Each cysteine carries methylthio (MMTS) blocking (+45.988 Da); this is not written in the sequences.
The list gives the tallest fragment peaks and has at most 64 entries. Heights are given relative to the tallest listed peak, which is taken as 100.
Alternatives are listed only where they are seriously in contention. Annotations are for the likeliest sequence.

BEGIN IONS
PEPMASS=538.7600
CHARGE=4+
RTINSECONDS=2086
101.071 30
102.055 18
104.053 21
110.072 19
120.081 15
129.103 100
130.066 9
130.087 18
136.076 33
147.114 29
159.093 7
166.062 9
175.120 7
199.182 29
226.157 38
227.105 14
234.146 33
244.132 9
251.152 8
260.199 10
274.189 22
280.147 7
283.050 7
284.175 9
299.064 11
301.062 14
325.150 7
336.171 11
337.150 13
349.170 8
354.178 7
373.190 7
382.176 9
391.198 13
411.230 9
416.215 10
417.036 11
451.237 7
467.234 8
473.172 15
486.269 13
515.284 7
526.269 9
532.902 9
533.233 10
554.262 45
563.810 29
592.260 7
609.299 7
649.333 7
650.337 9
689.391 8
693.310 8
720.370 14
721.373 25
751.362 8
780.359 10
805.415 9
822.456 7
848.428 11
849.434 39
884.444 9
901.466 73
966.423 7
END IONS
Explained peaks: 147.11 is y1 +K | 260.20 is y2 +I | 689.39 is y6 | 901.47 is y8 +PD | 451.24 is y8^2+ | 515.28 is y9^2+ +K | 563.81 is y10^2+ +P | 751.36 is y13^2+ +EMD | 244.13 is b2 +DK | 391.20 is b3 +F | 554.26 is b4 +Y | 780.36 is b6 +PE | 129.10 is y1-H2O | 130.09 is y1-NH3 | 884.44 is y8-NH3 | 227.11 is b2-NH3 | 373.19 is b3-H2O | 526.27 is a4 | 473.17 is int(PEMD) | 102.06 is imm E | 104.05 is imm M | 120.08 is imm F | 136.08 is imm Y
Rank 1: DKFYPEMDPKPDSNVEIK
Est. probability: 99%
Elemental formula: C96H146N22O32S
Mass error: -4.0 ppm
Matched intensity: 49%
Bond coverage: 11 of 17
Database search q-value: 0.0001
Source protein: Homocitrate dehydratase, mitochondrial (ACO2, P39533)
Protein positions: 544-561
Organism: Saccharomyces cerevisiae
Order taken from the database: D1-K2, M7-D8, P11-D12, S13-E16

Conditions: Biological source: Saccharomyces cerevisiae. The protein sample was treated with trypsin for digestion.